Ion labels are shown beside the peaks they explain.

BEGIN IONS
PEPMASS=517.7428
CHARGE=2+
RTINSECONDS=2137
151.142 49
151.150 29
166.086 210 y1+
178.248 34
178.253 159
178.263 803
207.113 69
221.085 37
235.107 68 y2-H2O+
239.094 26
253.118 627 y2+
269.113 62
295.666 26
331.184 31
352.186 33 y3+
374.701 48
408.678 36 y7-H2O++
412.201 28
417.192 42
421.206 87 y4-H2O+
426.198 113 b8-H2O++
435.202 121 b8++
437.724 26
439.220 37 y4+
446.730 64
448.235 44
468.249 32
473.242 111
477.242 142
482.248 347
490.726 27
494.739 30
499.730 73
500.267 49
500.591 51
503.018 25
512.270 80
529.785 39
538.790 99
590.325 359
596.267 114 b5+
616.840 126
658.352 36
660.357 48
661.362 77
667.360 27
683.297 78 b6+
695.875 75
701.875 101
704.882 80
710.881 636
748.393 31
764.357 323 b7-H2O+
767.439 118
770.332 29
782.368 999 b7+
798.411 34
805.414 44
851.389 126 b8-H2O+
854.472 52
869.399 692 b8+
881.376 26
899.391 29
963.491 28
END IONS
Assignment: LSHEESVSF
Reliability: confident, 99%
Could also be: nothing close
Mods: none; Monoisotopic mass: 1033.4716 Da; From protein: HMG box-containing protein 1 (HBP1, O60381); Organism: Homo sapiens; Measured neutral mass: 1033.471 Da; Order not shown by the fragments: L1-E5

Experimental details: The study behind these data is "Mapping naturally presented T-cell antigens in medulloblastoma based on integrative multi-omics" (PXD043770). The analysed material came from Homo sapiens. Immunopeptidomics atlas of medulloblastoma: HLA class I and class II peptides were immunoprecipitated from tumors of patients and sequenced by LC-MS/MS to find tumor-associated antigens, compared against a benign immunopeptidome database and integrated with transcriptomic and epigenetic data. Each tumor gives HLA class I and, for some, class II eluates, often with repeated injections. Conditions of this sample: material: brain tumor tissue; clinical group: medulloblastoma; extract: HLA class I immunoprecipitation (W6/32). Peptides analyzed as is, no protease digest. Fragmentation: CID; instrument: Orbitrap Fusion Lumos.